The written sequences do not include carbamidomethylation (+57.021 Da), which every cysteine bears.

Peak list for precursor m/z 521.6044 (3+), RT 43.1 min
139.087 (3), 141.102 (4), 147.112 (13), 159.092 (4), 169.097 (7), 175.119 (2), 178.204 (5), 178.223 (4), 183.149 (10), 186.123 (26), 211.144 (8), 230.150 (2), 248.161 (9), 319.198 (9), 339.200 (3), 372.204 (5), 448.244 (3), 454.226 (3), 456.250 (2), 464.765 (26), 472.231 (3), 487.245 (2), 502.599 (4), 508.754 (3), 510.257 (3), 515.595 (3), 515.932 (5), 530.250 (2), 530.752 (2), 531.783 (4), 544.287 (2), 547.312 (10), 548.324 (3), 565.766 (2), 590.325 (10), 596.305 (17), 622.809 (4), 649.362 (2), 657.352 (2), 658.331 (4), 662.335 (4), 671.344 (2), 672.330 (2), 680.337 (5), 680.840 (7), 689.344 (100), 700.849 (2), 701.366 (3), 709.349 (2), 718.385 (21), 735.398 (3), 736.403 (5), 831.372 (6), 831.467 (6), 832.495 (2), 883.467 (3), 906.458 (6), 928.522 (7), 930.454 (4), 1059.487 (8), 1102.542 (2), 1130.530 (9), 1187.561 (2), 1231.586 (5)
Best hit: GKWERPFDVEATK
ID confidence: very high, 99%
Formula: C71H107N19O21; Calculated mass: 1561.7889 Da; Precursor error: +1.6 ppm; Intensity explained: 58%; Bond coverage: 11 of 12; Measured neutral mass: 1561.791 Da; Order taken from the database: P6-F7
Peak identities: 689.34 -> y11²⁺, 186.12 -> b2, 596.31 -> y10²⁺, 147.11 -> y1, 547.31 -> y5, 248.16 -> y2, 319.20 -> y3, 680.84 -> y11-NH3²⁺, 169.10 -> b2-NH3, 906.46 -> y8, 680.34 -> y11-H2O²⁺, 515.93 -> p-NH3³⁺, 372.20 -> b3, 658.33 -> b11²⁺, 502.60 -> y12³⁺, 531.78 -> y9²⁺, 159.09 -> immonium W, 622.81 -> b10²⁺, 662.34 -> y6, 472.23 -> internal WER, 508.75 -> b8²⁺, 883.47 -> b7-H2O, 448.24 -> y4, 515.60 -> p-H2O³⁺, 657.35 -> b5, 230.15 -> y2-H2O

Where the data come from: Species: Macaca mulatta. Experimental condition: material: depleted plasma; health: cortical injury of primary motor cortex; time: 14 days after injury (before second infusion). Digestion was done with trypsin. Setup: Orbitrap Fusion Lumos, HCD.